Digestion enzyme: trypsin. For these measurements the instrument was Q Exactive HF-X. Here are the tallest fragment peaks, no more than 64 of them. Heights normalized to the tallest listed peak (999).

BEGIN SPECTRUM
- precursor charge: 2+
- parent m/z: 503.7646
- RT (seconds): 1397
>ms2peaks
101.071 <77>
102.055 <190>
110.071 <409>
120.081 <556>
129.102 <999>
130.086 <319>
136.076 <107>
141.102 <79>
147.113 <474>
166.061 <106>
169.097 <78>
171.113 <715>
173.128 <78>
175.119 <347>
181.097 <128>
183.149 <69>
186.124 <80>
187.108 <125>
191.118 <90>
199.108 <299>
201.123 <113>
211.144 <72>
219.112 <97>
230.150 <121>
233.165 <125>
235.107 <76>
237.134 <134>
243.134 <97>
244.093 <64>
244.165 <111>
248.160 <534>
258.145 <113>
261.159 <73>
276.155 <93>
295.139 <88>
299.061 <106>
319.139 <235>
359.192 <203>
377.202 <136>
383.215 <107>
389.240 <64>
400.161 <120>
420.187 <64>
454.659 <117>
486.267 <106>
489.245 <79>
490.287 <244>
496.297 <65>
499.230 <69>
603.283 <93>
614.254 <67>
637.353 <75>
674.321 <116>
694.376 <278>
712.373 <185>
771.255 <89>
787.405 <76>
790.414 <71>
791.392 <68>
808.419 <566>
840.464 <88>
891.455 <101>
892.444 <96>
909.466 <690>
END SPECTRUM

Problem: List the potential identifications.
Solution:
1) PTNGFLETK (high, 99%)

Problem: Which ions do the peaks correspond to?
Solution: 102.055: immonium E | 120.081: immonium F | 129.102: y1-18 | 130.086: y1-17 | 147.113: y1 | 171.113: a2 | 181.097: b2-18 | 199.108: b2 | 230.150: y2-18 | 233.165: FL-28 internal | 237.134: y4-17(2+) | 243.134: LE internal | 248.160: y2 | 261.159: FL internal | 295.139: b3-18 | 319.139: NGF internal | 359.192: y3-18 | 377.202: y3 | 420.187: TNGF internal | 490.287: y4 | 499.230: b5-18 | 637.353: y5 | 694.376: y6 | 790.414: y7-18 | 791.392: y7-17 | 808.419: y7 | 891.455: y8-18 | 892.444: y8-17 | 909.466: y8

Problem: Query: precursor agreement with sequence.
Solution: Calculated m/z 503.7638 implies an error of +1.5 ppm.

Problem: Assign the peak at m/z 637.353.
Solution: At m/z 637.353: y5, corresponding to the last 5 residues (FLETK), charge 1+.

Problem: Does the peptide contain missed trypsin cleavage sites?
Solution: It has none.